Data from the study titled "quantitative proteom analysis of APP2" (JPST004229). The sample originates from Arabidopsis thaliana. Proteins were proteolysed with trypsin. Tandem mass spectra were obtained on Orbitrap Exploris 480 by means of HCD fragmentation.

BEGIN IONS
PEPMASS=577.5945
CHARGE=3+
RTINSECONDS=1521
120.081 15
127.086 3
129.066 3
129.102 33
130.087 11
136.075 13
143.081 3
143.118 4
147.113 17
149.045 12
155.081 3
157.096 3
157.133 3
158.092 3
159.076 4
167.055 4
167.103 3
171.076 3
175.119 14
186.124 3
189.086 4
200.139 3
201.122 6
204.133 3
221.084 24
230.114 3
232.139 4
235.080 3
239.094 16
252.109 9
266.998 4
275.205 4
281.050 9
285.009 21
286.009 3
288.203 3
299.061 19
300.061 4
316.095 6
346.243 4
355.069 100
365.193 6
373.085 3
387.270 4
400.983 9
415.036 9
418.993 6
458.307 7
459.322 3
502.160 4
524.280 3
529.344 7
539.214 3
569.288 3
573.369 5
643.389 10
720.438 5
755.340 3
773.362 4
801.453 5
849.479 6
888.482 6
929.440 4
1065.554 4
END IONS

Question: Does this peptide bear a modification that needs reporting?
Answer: Yes. Modification(s): oxidation on M3 and oxidation on M6.

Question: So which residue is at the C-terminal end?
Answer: Lysine, i.e. K.

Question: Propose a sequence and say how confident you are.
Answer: QGM[+15.9949]DAM[+15.9949]SEEFNIAKK 0.99

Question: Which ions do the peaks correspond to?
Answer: 129.10 y1-H2O, 147.11 y1, 120.08 imm F, 130.09 y1-NH3, 849.48 y7, 316.10 b3-NH3, 720.44 y6, 573.37 y5, 346.24 y3, 275.21 y2, 1065.55 y9, 502.16 b5-NH3, 158.09 a2, 459.32 y4, 524.28 y9-H2O++
Looks chimeric with: NHIYTSGASGTNAAVIR (3+, m/z 577.96): 175.12 y1, 252.11 b2, 288.20 y2, 365.19 b3, 387.27 y3, 458.31 y4, 529.34 y5, 643.39 y6, 801.45 y8, 888.48 y9